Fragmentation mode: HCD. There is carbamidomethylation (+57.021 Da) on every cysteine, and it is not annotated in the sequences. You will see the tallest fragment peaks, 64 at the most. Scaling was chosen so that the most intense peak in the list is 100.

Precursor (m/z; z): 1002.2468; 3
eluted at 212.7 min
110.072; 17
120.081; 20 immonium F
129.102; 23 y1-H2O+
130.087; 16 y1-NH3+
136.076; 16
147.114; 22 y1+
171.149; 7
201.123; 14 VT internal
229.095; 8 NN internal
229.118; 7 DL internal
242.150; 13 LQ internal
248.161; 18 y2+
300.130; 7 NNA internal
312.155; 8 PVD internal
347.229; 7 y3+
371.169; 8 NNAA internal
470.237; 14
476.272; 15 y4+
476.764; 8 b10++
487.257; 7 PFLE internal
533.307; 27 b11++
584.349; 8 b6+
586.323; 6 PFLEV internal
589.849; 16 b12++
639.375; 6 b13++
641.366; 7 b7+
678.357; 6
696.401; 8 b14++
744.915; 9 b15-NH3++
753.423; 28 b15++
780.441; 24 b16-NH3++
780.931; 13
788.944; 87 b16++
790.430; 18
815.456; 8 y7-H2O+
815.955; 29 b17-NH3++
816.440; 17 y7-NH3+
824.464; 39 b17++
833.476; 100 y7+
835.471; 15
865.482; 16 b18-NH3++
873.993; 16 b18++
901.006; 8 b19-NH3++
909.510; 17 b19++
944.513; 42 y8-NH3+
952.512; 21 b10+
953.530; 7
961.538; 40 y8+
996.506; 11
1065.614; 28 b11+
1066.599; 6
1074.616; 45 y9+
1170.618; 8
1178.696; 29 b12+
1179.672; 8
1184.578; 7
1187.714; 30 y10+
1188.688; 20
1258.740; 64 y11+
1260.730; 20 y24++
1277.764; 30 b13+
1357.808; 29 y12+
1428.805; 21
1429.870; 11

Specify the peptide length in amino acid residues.
Number of residues: 29.

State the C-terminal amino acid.
Lysine (K)

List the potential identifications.
- RALGSVGPVDLLVNNAAVALLQPFLEVTK | almost certain